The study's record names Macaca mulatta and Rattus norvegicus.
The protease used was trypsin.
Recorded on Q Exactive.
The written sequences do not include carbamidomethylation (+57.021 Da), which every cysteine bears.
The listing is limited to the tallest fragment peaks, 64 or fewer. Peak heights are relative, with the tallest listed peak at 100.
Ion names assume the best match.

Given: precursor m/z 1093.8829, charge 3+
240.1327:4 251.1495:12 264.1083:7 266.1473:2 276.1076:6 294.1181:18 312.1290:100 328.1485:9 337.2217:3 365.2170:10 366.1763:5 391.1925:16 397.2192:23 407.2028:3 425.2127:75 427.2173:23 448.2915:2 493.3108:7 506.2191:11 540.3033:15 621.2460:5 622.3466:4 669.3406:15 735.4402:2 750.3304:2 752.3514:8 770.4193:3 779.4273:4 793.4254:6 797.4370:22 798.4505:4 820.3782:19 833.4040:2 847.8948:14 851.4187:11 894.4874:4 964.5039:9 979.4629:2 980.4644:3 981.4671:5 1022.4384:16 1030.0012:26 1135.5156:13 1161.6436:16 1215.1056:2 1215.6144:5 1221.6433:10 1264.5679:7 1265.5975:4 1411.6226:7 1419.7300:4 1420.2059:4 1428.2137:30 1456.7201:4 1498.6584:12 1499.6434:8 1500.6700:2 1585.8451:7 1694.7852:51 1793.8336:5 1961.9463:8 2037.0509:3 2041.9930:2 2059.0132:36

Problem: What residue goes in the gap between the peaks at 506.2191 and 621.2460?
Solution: The gap equals 115.0269 and corresponds to aspartate (D), which has a residue mass of 115.0269.

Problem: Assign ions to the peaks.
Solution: int(HL) at 251.1495, int(PPA) at 266.1473, b3-H2O at 294.1181, b3 at 312.1290, int(PTE) at 328.1485, int(PPAV) at 365.2170, y3 at 391.1925, a4 at 397.2192, b4-H2O at 407.2028, b4 at 425.2127, int(PTEV) at 427.2173, y4 at 506.2191, int(PTEVI) at 540.3033, y5 at 621.2460, int(PTEVIE) at 669.3406, b7 at 752.3514, b15++ at 793.4254, y7 at 820.3782, b8-H2O at 833.4040, y15++ at 847.8948, b8 at 851.4187, b9 at 964.5039, y18++ at 981.4671, y9 at 1022.4384, y19++ at 1030.0012, y10 at 1135.5156, y22++ at 1215.1056, y22++ 13C at 1215.6144, b11 at 1221.6433, y11 at 1264.5679, y12 at 1411.6226, y26++ at 1428.2137, y13 at 1498.6584, b15 at 1585.8451, y15 at 1694.7852, y16 at 1793.8336, y18 at 1961.9463, y19-NH3 at 2041.9930, y19 at 2059.0132

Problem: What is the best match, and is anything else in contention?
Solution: SSHLPTEVIEKPPAVPVSFEISDAKDDSER - 99%

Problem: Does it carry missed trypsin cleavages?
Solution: Missed cleavages: 1; C-terminal to K25.

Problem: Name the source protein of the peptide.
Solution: Microtubule-associated protein 1B (EGK_16567, G7MU92, Macaca mulatta), residues 1345 to 1374; number of other genes with the same peptide: 1.

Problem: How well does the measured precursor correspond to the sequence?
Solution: The m/z calculates to 1093.8842, so the error is -1.2 ppm.